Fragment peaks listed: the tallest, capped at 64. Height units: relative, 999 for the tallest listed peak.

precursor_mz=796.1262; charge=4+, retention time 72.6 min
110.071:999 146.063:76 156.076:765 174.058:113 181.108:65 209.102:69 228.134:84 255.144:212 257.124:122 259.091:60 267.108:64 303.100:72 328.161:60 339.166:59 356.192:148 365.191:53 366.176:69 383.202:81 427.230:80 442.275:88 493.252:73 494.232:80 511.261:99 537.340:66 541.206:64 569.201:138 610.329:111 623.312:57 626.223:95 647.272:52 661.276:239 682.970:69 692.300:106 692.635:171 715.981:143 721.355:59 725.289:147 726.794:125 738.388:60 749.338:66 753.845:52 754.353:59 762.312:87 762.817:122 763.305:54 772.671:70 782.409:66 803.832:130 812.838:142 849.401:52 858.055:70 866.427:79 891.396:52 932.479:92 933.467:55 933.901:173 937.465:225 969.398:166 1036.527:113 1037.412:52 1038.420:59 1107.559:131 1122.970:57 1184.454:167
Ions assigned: 156.076 [y1 +H] | 255.144 [y2 +V] | 383.202 [y3 +Q] | 511.261 [y4 +Q] | 610.329 [y5 +V] | 738.388 [y6 +Q] | 174.058 [b1 +[Acetyl]-M] | 303.100 [b2 +E] | 569.201 [b4 +EH] | 626.223 [b5 +G] | 725.289 [b6 +V] | 661.276 [b11++] | 726.794 [b12++ +M] | 762.312 [b13++ +A] | 812.838 [b14++ +T] | 933.901 [b16++ +IE] | 692.300 [b18+++ +AH] | 715.981 [b19+++ +A] | 858.055 [b23+++] | 365.191 [y3-H2O] | 366.176 [y3-NH3] | 493.252 [y4-H2O] | 494.232 [y4-NH3] | 721.355 [y6-NH3] | 1038.420 [b9-NH3] | 803.832 [b14-H2O++] | 146.063 [a1] | 541.206 [a4] | 181.108 [int. AH-CO] | 209.102 [int. AH] | 228.134 [int. QV] | 257.124 [int. QQ] | 259.091 [int. EE] | 267.108 [int. EH] | 328.161 [int. AQQ] | 356.192 [int. QQV] | 427.230 [int. VAQQ] | 110.071 [imm(H)] | 692.635 [b18+++ 13C] | 762.817 [b13++ 13C]
Sequence: [Acetyl]-MEEHGVTQTEHMATIEAHAVAQQVQQVH
Assignment confidence: almost certain, 99%
Elemental formula: C133H209N41O46S2; Calculated monoisotopic mass: 3180.4717 Da; Precursor error: +1.3 ppm; Matched intensity: 74%; Protein match: Nuclear respiratory factor 1 (NRF1, Q16656); Location: 1-28; Species: Homo sapiens; Measured neutral mass: 3180.476 Da; Residues the ladder does not order: E3-H4, T7-H11, I15-E16, A17-H18, V20-Q22

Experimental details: organism=Homo sapiens. Sample conditions: clinical group: histologically normal; time: adult; material: CD8+ T cells; extract: basic reversed-phase peptide fractionation; method: basic reversed-phase fractionation, LTQ Orbitrap Elite; fraction: 07. These are HCD spectra.